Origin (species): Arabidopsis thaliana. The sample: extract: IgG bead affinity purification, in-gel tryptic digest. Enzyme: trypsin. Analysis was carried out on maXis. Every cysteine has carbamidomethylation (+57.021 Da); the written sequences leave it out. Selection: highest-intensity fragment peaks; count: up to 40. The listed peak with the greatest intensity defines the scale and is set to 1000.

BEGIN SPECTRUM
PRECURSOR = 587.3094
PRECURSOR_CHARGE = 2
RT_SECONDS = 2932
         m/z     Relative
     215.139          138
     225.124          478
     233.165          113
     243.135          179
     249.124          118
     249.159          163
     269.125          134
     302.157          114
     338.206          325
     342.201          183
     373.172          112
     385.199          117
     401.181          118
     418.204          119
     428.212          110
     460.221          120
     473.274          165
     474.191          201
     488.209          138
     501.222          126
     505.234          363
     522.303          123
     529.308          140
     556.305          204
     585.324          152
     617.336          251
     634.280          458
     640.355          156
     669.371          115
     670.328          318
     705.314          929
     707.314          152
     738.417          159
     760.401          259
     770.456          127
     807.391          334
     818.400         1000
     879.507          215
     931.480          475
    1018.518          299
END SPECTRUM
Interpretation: (ac)-LSILAESNER (prob. 0.85)
Modified residues: acetylation on the N-terminus; Chemical formula: C49H84N14O19; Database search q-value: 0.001; Precursor neutral mass: 1172.604 Da; Order taken from the database: N8-R10
Peak identities: 418.204: y3, 505.234: y4, 634.280: y5, 705.314: y6, 818.400: y7, 931.480: y8, 1018.518: y9, 243.135: b2, 669.371: b6, 401.181: y3-NH3, 488.209: y4-NH3, 225.124: b2-H2O, 338.206: b3-H2O, 215.139: a2